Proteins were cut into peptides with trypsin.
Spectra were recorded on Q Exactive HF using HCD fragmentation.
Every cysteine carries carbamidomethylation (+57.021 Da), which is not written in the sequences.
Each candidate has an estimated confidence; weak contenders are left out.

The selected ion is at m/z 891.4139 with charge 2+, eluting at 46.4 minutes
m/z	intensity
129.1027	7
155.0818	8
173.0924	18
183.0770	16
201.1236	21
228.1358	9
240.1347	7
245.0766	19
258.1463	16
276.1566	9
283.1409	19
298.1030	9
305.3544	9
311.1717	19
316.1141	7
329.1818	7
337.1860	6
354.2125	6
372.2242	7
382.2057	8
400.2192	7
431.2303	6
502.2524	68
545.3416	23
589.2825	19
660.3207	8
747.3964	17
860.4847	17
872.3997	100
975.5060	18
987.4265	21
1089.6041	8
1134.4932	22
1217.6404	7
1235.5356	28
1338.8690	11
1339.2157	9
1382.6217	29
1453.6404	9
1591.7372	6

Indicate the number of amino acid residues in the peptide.
It has 17 residues.

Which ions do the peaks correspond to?
276.1566	y2
502.2524	y4
589.2825	y5
660.3207	y6
872.3997	y8
987.4265	y9
1134.4932	y10
1235.5356	y11
1382.6217	y12
1453.6404	y13
228.1358	b3
329.1818	b4
400.2192	b5
129.1027	y1-H2O
258.1463	y2-H2O
311.1717	b4-H2O
382.2057	b5-H2O
372.2242	a5
155.0818	internal-TA-H2O
173.0924	internal-TA
201.1236	internal-VT

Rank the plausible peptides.
AGVTAFTFDPDASPEEK
Conf.: 99%

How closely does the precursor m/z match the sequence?
Theory gives m/z 891.4151; the error is then -1.3 ppm.

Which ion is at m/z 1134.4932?
m/z 1134.4932, ion y10, the last 10 residues (FDPDASPEEK), charge 1+.